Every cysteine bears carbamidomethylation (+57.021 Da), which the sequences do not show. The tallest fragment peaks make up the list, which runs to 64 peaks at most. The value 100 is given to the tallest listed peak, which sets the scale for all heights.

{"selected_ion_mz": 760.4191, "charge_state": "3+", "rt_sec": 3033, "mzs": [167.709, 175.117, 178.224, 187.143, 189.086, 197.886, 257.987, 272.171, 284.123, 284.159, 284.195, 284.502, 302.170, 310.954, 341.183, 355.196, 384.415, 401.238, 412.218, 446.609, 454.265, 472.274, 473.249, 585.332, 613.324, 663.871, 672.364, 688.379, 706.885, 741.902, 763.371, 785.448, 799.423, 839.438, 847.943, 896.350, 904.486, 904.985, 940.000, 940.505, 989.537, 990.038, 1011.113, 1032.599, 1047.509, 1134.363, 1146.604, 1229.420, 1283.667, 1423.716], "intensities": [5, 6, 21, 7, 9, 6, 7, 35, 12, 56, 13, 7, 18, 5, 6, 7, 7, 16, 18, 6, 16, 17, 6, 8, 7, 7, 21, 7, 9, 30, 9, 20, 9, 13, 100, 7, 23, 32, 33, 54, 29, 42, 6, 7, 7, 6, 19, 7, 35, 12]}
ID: STIVAIPDAKHDVFLSLAEPR (99%)
Elemental formula: C103H167N27O31 | Theoretical neutral mass: 2278.2321 Da | Bond coverage: 13 of 20 | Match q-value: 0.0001 | Neutral mass: 2278.235 Da
Fragment assignments: 175.117 (y1) | 189.086 (b2) | 272.171 (y2) | 284.123 (int PDA) | 284.159 (b3-18) | 284.195 (int IVA) | 302.170 (b3) | 401.238 (b4) | 412.218 (int PDAK) | 454.265 (b5-18) | 472.274 (b5) | 585.332 (y5) | 672.364 (y6) | 741.902 (y13^2) | 785.448 (y7) | 799.423 (y14^2) | 839.438 (b16-17^2) | 940.000 (y17^2) | 940.505 (y17^2+i) | 989.537 (y18^2) | 990.038 (y18^2+i) | 1146.604 (y10) | 1283.667 (y11)

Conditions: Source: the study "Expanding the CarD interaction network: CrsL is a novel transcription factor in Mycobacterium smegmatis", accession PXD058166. Origin (species): Mycolicibacterium smegmatis. Sample conditions: material: cells; genotype: ApeB-FLAG; treatment: anhydrotetracycline induction; dose: 10 ng/mL anhydrotetracycline; time: stationary phase (24 h); medium: Middlebrook 7H9 with 0.2% glycerol and 0.05% Tween 80; extract: anti-FLAG immunoprecipitation eluate. Protease for the digest: trypsin. Fragmentation by HCD; spectra measured on Orbitrap Fusion Lumos.